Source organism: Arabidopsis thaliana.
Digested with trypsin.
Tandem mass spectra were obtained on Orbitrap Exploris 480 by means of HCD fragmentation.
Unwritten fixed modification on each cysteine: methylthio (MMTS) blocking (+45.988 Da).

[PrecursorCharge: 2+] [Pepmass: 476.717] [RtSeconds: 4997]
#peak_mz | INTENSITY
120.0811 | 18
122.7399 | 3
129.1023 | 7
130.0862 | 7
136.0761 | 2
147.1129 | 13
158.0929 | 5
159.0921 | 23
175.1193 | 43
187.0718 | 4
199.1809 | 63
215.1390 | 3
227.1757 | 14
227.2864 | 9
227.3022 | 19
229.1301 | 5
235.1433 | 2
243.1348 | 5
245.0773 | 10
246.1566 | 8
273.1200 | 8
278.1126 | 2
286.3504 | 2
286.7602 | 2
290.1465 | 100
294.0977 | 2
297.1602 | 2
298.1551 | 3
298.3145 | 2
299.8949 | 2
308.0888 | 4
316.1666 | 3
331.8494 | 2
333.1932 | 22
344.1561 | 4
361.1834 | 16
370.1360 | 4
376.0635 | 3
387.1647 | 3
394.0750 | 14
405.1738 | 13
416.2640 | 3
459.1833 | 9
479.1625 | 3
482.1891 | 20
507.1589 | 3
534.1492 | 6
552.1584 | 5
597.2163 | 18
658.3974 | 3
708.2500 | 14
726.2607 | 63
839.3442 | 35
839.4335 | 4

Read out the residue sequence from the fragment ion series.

The neutral mass is 951.419 Da for the 2+ precursor at m/z 476.717.

From the C-terminus, the y series, with water plus one proton (19.018) as its origin:
y1 147.1129: +128.0951 = K
y2 333.1932: +186.0803 = W
y3 482.1891: +148.9959 = C(+45.99)
y4 597.2163: +115.0272 = D
y5 726.2607: +129.0444 = E
y6 839.3442: +113.0835 = L/I
Remaining mass between the last y ion and MH+: 113.08 = L/I

The matched peptide reads LLEDCWK and has a calculated mass of 951.419 Da. The masses do not tell L from I, so that choice is not read from the ladders.

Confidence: firm, 99%
Peak assignments: y1 = 147.11 | y2 = 333.19 | y3 = 482.19 | y4 = 597.22 | y5 = 726.26 | y6 = 839.34 | b2 = 227.18 | y1-H2O = 129.10 | y1-NH3 = 130.09 | y2-NH3 = 316.17 | y5-H2O = 708.25 | a2 = 199.18 | internal LE-CO = 215.14 | internal LE = 243.13 | internal ED = 245.08 | internal EDC-H2O = 376.06 | internal EDC = 394.08 | internal LEDC = 507.16 | imm(W) = 159.09